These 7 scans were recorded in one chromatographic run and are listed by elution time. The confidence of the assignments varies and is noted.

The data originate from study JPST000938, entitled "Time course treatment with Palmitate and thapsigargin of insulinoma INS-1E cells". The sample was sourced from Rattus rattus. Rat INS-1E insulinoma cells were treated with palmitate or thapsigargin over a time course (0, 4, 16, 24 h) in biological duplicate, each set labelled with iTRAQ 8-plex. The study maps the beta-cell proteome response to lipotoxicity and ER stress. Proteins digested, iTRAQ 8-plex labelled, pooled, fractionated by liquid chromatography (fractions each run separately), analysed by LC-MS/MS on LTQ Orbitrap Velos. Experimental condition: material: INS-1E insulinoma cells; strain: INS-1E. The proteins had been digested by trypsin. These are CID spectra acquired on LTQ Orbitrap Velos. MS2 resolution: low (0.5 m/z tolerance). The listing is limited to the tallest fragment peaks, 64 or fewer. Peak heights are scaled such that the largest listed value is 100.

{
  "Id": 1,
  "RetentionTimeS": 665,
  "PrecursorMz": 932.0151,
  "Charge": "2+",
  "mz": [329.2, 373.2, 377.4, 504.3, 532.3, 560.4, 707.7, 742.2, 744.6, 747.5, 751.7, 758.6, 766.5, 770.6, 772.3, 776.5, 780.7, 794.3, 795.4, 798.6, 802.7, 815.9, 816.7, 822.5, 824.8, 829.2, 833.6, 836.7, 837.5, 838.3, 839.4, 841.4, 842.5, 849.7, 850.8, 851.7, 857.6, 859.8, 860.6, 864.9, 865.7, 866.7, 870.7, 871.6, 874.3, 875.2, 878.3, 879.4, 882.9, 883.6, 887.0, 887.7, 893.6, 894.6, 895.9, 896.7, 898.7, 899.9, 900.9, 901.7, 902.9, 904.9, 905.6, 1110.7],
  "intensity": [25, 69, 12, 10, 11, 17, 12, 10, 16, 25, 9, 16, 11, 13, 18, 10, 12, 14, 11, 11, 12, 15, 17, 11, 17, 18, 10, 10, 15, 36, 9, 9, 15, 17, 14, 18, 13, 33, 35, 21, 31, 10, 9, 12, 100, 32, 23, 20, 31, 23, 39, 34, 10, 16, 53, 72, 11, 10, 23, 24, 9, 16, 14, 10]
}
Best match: unknown
Precursor neutral mass: 1862.016 Da

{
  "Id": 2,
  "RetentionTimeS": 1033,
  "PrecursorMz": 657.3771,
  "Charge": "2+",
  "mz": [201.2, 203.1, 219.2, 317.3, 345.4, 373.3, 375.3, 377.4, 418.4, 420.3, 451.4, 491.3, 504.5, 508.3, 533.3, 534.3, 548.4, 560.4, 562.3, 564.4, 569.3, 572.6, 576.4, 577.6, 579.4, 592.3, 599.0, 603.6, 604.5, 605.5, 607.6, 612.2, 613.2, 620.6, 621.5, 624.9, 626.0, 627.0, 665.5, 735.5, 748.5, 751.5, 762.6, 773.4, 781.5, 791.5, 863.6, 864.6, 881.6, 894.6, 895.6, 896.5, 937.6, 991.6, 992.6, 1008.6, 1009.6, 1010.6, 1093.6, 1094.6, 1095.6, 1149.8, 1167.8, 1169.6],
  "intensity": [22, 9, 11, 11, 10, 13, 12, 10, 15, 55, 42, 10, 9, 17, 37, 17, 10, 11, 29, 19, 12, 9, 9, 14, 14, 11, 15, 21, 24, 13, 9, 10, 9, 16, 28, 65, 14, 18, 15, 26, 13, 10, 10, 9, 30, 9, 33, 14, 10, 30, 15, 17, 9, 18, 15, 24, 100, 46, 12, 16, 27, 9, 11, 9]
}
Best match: [iTRAQ8plex]-DLSDAGK[iTRAQ8plex] [strong, 85%]; other [very weak, 15%]
Calculated mass: 1312.7448 Da; Precursor neutral mass: 1312.740 Da; Stretches of unproven order: S3-D4
What each peak is: 420.3 -> b1 | 451.4 -> y1 | 533.3 -> b2 | 863.6 -> b6 | 894.6 -> y6 | 781.5 -> y5 | 735.5 -> b4 | 508.3 -> y2 | 534.3 -> b2+i | 895.6 -> y6+i | 864.6 -> b6+i | 579.4 -> y3

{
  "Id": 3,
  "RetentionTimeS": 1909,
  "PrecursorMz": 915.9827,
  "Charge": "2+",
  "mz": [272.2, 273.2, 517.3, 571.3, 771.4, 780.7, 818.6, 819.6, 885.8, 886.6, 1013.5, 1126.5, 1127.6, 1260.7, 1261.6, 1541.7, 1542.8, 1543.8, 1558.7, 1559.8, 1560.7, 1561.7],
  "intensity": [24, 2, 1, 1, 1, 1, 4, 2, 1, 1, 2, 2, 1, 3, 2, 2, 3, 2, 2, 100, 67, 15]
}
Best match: [iTRAQ8plex]-ELRDQNAEALDPR [strong, 90%]
Calculated mass: 1829.9538 Da; Precursor neutral mass: 1829.951 Da; Stretches of unproven order: E1-D4, Q5-N6, A7-E8, A9-D11, P12-R13
What each peak is: 1559.8 -> b11 | 1560.7 -> b11+i | 272.2 -> y2 | 818.6 -> b4 | 1260.7 -> b8 | 1542.8 -> b11-NH3 | 1261.6 -> b8+i | 819.6 -> b4+i | 1543.8 -> b11-NH3+i | 1541.7 -> b11-H2O | 1013.5 -> y9 | 571.3 -> y5 | 771.4 -> y7

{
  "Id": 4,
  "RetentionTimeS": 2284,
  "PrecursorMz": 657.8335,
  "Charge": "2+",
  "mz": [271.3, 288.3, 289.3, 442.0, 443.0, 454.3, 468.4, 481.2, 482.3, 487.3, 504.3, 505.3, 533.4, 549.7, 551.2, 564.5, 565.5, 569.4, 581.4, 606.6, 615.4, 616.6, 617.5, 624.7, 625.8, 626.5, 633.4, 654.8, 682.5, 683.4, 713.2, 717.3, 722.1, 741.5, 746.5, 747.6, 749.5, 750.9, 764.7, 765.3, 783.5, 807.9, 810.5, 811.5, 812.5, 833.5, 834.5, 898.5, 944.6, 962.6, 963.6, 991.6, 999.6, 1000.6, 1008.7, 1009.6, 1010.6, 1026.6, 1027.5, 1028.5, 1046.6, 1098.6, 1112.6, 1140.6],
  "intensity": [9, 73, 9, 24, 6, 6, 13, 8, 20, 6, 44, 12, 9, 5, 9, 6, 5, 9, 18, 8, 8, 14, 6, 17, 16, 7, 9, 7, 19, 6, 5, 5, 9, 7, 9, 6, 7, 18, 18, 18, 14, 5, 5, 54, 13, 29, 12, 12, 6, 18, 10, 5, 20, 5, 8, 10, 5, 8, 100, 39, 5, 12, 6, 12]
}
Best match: no reliable match
Precursor neutral mass: 1313.652 Da

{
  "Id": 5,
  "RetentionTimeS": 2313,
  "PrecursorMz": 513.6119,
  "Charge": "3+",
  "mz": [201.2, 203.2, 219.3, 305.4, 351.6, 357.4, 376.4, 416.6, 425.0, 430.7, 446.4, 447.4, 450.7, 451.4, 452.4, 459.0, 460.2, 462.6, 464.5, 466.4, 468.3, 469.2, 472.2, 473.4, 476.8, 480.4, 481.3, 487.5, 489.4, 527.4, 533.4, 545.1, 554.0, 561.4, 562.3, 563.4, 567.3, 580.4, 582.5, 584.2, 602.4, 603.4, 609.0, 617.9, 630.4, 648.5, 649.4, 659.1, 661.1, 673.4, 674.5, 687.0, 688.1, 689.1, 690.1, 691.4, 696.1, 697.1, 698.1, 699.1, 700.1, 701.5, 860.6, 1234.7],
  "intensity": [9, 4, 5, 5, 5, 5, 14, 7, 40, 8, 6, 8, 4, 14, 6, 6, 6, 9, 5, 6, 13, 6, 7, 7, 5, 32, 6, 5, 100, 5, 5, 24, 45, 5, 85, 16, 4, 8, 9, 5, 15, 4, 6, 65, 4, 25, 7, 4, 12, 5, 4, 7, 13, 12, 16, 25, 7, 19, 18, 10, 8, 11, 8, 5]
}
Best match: [Acetyl]-MMAWVRDRK[iTRAQ8plex] [weak, 55%]; other [weak, 45%]
Precursor neutral mass: 1537.814 Da
What each peak is: 489.4 -> y5(2+) | 562.3 -> b4 | 617.9 -> y7(2+) | 480.4 -> y5-H2O(2+) | 545.1 -> b8(2+) | 563.4 -> b4+i | 451.4 -> y1 | 376.4 -> b3 | 582.5 -> y6(2+) | 860.6 -> y4-H2O | 452.4 -> y1+i | 305.4 -> b2

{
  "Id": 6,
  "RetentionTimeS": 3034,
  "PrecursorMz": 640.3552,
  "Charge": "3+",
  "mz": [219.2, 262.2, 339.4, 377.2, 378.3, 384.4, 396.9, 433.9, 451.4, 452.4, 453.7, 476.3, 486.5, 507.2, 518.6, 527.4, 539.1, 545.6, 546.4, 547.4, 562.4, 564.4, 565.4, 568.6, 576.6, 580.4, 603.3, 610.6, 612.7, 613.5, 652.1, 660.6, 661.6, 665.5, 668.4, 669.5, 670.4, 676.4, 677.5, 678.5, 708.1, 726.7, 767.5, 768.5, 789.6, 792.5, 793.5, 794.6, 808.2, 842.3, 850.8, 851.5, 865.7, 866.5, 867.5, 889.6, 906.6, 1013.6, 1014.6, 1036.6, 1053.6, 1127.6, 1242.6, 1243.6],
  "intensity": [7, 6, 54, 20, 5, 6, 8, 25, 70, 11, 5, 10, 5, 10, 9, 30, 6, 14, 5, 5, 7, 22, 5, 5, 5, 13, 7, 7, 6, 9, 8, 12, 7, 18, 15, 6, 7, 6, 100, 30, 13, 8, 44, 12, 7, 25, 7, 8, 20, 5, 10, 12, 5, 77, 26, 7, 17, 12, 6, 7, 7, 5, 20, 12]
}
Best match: [iTRAQ8plex]-SFEVVFNDPEK[iTRAQ8plex] [strong, 90%]
Calculated mass: 1918.0298 Da; Precursor neutral mass: 1918.044 Da; Stretches of unproven order: S1-E3
What each peak is: 677.5 -> y3 | 866.5 -> b5 | 451.4 -> y1 | 339.4 -> y3(2+) | 767.5 -> b4 | 527.4 -> y6(2+) | 678.5 -> y3+i | 867.5 -> b5+i | 792.5 -> y4 | 433.9 -> b5(2+) | 564.4 -> b7(2+) | 1242.6 -> b8 | 906.6 -> y5 | 668.4 -> b3 | 580.4 -> y2 | 1243.6 -> b8+i | 768.5 -> b4+i | 1013.6 -> b6 | 452.4 -> y1+i | 507.2 -> b6(2+) | 396.9 -> y4(2+) | 670.4 -> b9(2+) | 1053.6 -> y6 | 1036.6 -> y6-NH3 | 793.5 -> y4+i | 562.4 -> y2-H2O | 669.5 -> b3+i | 1014.6 -> b6+i | 1127.6 -> b7

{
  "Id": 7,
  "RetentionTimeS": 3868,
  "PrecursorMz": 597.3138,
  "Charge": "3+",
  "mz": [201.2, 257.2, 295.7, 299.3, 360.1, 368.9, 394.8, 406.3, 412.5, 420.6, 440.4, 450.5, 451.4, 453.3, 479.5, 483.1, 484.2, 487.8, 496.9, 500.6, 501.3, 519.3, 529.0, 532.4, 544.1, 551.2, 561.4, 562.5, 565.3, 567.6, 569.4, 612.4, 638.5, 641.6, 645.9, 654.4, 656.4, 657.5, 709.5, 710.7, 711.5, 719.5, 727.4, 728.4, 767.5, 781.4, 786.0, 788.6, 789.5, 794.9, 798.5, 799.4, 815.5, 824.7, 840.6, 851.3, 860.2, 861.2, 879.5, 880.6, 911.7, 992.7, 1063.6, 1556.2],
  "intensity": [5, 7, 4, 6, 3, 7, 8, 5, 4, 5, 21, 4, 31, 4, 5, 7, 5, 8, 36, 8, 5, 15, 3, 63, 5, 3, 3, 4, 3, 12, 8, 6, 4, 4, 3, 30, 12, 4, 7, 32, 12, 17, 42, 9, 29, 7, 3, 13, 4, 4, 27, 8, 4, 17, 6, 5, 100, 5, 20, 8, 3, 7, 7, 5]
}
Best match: no confident match
Precursor neutral mass: 1788.920 Da